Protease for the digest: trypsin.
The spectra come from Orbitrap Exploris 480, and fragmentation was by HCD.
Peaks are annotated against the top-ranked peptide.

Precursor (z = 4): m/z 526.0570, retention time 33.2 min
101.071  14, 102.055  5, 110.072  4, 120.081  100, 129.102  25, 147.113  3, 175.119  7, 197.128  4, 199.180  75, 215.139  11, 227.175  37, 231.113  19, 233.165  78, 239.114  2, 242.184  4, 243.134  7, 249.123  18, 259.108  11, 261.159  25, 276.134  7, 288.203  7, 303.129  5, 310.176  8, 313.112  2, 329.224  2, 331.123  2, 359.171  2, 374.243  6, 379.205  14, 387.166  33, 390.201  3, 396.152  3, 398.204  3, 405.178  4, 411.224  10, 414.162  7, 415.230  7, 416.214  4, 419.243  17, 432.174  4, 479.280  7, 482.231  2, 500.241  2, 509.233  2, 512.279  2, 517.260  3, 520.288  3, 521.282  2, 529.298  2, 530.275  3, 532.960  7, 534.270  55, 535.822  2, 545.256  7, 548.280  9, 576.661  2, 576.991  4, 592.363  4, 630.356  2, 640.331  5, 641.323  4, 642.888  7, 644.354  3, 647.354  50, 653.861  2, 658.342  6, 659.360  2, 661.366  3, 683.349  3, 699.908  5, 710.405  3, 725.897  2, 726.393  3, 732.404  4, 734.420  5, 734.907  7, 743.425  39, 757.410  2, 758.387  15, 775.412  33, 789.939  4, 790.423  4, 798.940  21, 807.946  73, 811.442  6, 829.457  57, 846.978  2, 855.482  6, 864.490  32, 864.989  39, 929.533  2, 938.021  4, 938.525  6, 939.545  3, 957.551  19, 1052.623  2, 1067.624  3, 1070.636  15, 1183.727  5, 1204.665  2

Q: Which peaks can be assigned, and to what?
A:
ion	m/z
y1 +K	147.113
y2 +Y	310.176
y3 +T	411.224
y4 +H	548.280
y5 +I	661.366
y6 +A	732.404
y7 +P	829.457
y7^2	415.230
y8 +K	957.551
y8^2	479.280
y9 +L	1070.636
y9^2	535.822
y10 +L	1183.727
y10^2	592.363
y11^2 +T	642.888
y12^2 +N	699.908
y13^2 +S	743.425
y14^2 +E	807.946
y15^2 +L	864.490
y15^3	576.661
y16^2 +F	938.021
b2 +IL	227.175
b3 +F	374.243
y1-H2O	129.102
y4-H2O	530.275
y7-H2O	811.442
y8-H2O	939.545
y9-H2O	1052.623
y13-H2O^2	734.420
y13-NH3^2	734.907
y14-H2O^2	798.940
y15-H2O^2	855.482
a2	199.180
int TL-H2O	197.128
int TL	215.139
int LF-CO	233.165
int HT	239.114
int LK	242.184
int LE	243.134
int LF	261.159
int SNT	303.129
int ESN-H2O	313.112
int ESN	331.123
int FLE	390.201
int SNTL	416.214
int ESNT	432.174
int PAIHT	520.288
int PAIHTY	683.349
immonium E	102.055
immonium H	110.072
immonium F	120.081
y15^3 M+1	576.991
y15^2 M+1	864.989
y16^2 M+1	938.525

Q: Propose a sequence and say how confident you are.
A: ILFLESNTLLKPAIHTYK
Assignment confidence: 99%
Probable second peptide in the scan: EFQIDMLR/2 at m/z 526.27, with y1 175.119, y2 288.203, b3 405.178, y3 419.243, y4 534.270, y5 647.354, y6 775.412